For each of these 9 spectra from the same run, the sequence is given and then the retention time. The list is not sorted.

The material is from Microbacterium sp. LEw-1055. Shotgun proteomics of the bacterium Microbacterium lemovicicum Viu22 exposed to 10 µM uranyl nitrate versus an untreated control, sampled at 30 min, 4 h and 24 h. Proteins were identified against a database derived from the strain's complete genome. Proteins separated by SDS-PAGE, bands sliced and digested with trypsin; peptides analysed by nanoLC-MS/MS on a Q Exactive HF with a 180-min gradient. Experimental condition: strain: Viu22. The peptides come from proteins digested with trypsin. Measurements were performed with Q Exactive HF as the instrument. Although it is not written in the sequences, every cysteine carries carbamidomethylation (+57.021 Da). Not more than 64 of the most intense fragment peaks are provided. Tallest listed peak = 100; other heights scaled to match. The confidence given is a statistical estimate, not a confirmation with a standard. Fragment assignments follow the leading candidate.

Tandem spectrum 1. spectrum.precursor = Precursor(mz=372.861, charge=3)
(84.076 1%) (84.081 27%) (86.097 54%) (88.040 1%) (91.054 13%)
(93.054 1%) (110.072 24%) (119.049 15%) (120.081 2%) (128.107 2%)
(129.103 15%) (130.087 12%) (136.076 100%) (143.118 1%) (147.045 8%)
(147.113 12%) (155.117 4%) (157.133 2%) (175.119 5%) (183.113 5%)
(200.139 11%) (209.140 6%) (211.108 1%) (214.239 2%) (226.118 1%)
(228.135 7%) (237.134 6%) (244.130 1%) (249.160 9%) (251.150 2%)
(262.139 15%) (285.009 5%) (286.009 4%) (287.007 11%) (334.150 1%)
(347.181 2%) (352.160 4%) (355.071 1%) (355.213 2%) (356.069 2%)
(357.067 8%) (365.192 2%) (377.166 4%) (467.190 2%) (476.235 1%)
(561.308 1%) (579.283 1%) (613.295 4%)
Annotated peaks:
147.11	y1
262.14	y2
377.17	y3
476.24	y4
613.30	y5
129.10	y1-H2O
130.09	y1-NH3
244.13	y2-H2O
249.16	a2
200.14	internal-IN-CO
209.14	internal-HV-CO
228.14	internal-IN
237.13	internal-HV
251.15	internal-IH
352.16	internal-HVD
365.19	internal-NIH
467.19	internal-HVDD
84.08	imm K-NH3
86.10	imm L/I
88.04	imm D
110.07	imm H
136.08	imm Y
Rank 1: YINIHVDDK (high, 99%)
Retention time: 41.3 min

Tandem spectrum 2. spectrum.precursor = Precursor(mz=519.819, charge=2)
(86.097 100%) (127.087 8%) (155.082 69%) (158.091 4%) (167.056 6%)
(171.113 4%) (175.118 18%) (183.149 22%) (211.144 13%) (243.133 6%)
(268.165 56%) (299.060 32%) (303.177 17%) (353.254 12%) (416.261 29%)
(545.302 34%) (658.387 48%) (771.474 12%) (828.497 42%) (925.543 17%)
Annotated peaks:
175.12	y1
303.18	y3
416.26	y4
545.30	y5
658.39	y6
771.47	y7
828.50	y8
925.54	y9
211.14	b2
268.17	b3
158.09	y1-NH3
183.15	a2
127.09	internal-PG-CO
155.08	internal-PG
171.11	internal-GL
243.13	internal-LE
86.10	imm L/I
Rank 1: LPGLLELGAR (fairly high, 90%); LPGLIELGAR (very low, 10%)
Leucine and isoleucine cannot be told apart here.
Retention time: 87.7 min

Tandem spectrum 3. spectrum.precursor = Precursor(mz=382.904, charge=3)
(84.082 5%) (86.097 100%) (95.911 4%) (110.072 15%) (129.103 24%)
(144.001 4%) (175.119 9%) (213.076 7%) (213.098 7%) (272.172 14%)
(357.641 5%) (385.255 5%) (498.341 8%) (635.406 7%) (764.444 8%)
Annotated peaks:
175.12	y1
272.17	y2
385.26	y3
498.34	y4
635.41	y5
764.44	y6
86.10	imm L/I
110.07	imm H
Rank 1: LGVIEHLLPR (high, 99%)
Retention time: 72.8 min

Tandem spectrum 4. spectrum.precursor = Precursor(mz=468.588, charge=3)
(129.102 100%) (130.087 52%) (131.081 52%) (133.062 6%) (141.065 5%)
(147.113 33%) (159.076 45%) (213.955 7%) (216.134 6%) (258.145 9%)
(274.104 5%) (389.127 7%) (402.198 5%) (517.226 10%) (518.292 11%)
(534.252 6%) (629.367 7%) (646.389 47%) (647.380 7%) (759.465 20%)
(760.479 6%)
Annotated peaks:
147.11	y1
646.39	y5
759.47	y6
216.13	b2
402.20	b4
517.23	b5
129.10	y1-H2O
130.09	y1-NH3
258.15	y2-H2O
629.37	y5-NH3
131.08	internal-SA-CO
141.07	internal-SA-H2O
159.08	internal-SA
274.10	internal-SAD
389.13	internal-SADD
Rank 1: KSADDQITRLEK (high, 99%)
Retention time: 26.9 min

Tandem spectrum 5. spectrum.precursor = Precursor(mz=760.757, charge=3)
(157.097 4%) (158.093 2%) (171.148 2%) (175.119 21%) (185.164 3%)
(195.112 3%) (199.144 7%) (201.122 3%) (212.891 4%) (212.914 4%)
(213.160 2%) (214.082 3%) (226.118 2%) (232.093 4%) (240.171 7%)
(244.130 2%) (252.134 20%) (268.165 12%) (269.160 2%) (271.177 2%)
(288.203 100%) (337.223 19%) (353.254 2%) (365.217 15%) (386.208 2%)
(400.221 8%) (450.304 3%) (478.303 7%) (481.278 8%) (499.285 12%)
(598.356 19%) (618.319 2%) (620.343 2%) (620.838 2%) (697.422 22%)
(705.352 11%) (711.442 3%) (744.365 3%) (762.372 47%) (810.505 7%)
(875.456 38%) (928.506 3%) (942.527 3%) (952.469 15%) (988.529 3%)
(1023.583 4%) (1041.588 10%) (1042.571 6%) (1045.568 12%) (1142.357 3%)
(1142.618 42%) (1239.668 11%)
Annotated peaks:
175.12	y1
288.20	y2
618.32	y5
705.35	y6
762.37	y7
875.46	y8
988.53	y9
1045.57	y10
1142.62	y11
1239.67	y12
620.34	y12²⁺
157.10	b2
400.22	b4
499.29	b5
598.36	b6
697.42	b7
810.51	b8
1041.59	b11
158.09	y1-NH3
271.18	y2-NH3
386.21	y3-NH3
744.37	y7-H2O
481.28	b5-H2O
1023.58	b11-H2O
244.13	a3
171.15	internal-VV-CO
185.16	internal-VI-CO
195.11	internal-PP
199.14	internal-VV
201.12	internal-IS
213.16	internal-VI
214.08	internal-SGS-H2O
232.09	internal-SGS
252.13	internal-PPG
268.17	internal-PGI
365.22	internal-PPGI
478.30	internal-PPGII
Rank 1: VGDKVVVISGSPPGIIGSTNDIR (high, 99%)
Retention time: 77.5 min

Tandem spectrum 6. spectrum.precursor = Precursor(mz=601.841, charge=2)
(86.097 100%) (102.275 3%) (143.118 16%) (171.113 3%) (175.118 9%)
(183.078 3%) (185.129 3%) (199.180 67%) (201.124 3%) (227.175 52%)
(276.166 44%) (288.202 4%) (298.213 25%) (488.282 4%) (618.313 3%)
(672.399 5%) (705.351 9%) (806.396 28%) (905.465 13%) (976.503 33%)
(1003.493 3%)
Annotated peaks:
175.12	y1
276.17	y2
618.31	y5
705.35	y6
806.40	y7
905.47	y8
976.50	y9
227.18	b2
298.21	b3
199.18	a2
143.12	internal-AV-CO
171.11	internal-AV
185.13	internal-LA
201.12	internal-VT
86.10	imm L/I
Rank 1: ILAVTSLNDTR (high, 99%)
Retention time: 61.4 min

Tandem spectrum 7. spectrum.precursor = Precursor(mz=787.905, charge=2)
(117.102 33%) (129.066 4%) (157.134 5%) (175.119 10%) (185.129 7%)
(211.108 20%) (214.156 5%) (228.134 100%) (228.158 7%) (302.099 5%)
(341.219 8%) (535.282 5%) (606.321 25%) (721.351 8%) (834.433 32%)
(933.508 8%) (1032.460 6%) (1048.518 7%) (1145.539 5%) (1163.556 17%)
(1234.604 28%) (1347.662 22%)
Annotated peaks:
175.12	y1
535.28	y5
606.32	y6
721.35	y7
834.43	y8
933.51	y9
1048.52	y10
1163.56	y11
1234.60	y12
1347.66	y13
228.13	b2
341.22	b3
1145.54	y11-H2O
211.11	b2-NH3
157.13	internal-IA-CO
185.13	internal-IA
302.10	internal-ADD
Rank 1: VQIADDVIDASVSSR (high, 99%)
Retention time: 75.9 min

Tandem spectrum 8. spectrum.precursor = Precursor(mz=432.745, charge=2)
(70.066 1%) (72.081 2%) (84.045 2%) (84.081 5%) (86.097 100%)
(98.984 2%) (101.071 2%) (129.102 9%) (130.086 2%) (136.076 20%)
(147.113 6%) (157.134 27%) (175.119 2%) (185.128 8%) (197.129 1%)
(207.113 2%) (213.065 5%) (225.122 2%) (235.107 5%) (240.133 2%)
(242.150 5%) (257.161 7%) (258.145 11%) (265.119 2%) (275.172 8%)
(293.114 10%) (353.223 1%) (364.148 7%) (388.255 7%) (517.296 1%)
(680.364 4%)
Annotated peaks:
147.11	y1
275.17	y2
388.26	y3
517.30	y4
680.36	y5
185.13	b2
129.10	y1-H2O
130.09	y1-NH3
257.16	y2-H2O
258.15	y2-NH3
157.13	a2
207.11	internal-AY-CO
235.11	internal-AY
242.15	internal-IQ
265.12	internal-YE-CO
293.11	internal-YE
364.15	internal-AYE
84.05	imm E-H2O
84.08	imm K-NH3
86.10	imm L/I
101.07	imm Q
136.08	imm Y
Rank 1: LAYEIQK (high, 99%)
Retention time: 39.9 min

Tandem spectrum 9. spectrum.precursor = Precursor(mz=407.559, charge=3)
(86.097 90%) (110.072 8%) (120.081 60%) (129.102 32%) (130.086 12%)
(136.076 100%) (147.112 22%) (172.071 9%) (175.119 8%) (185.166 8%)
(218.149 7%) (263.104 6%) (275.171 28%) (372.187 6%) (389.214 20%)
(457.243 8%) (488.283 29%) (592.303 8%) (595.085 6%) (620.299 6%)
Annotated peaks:
147.11	y1
218.15	y2
275.17	y3
389.21	y4
488.28	y5
457.24	b5
620.30	b6
129.10	y1-H2O
130.09	y1-NH3
372.19	y4-NH3
172.07	internal-NG
86.10	imm L/I
136.08	imm Y
Rank 1: KVDGGYLVNGAK (high, 99%)
Retention time: 32.8 min